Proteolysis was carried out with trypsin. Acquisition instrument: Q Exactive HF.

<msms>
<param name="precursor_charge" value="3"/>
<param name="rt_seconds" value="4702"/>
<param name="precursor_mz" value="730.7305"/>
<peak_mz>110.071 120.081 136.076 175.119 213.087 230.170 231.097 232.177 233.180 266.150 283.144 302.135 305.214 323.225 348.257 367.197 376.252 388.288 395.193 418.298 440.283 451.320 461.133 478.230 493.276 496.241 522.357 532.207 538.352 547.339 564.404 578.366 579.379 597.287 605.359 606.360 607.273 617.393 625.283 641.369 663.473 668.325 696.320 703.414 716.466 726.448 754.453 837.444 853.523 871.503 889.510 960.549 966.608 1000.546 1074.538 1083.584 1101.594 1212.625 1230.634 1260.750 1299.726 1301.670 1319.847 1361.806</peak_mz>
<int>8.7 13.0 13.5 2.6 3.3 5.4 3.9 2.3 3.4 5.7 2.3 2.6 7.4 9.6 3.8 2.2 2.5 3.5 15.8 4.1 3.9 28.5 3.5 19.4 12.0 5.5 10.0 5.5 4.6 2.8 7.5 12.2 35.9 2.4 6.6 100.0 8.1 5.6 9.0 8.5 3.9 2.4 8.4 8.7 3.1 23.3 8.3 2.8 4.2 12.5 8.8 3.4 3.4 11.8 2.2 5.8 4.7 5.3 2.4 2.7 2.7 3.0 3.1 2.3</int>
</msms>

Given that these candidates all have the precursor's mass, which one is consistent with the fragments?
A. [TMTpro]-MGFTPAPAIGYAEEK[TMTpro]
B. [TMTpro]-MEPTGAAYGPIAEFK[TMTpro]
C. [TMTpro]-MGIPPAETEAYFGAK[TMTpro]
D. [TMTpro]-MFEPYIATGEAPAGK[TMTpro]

[TMTpro]-MGIPPAETEAYFGAK[TMTpro], option C.

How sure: 0.99
Marked peaks: 120.081 (F immonium) | 136.076 (Y immonium) | 213.087 (internal ET-H2O) | 231.097 (internal ET) | 266.150 (internal PPA) | 302.135 (internal AET) | 305.214 (whole tag) | 395.193 (internal PPAE) | 451.320 (y1) | 493.276 (b2) | 496.241 (internal PPAET) | 522.357 (y2) | 578.366 (a3) | 579.379 (y3) | 606.360 (b3) | 625.283 (internal PPAETE) | 703.414 (b4) | 726.448 (y4) | 871.503 (b6) | 889.510 (y5) | 960.549 (y6) | 1000.546 (b7) | 1083.584 (b8-H2O) | 1101.594 (b8) | 1212.625 (b9-H2O) | 1230.634 (b9) | 1301.670 (b10)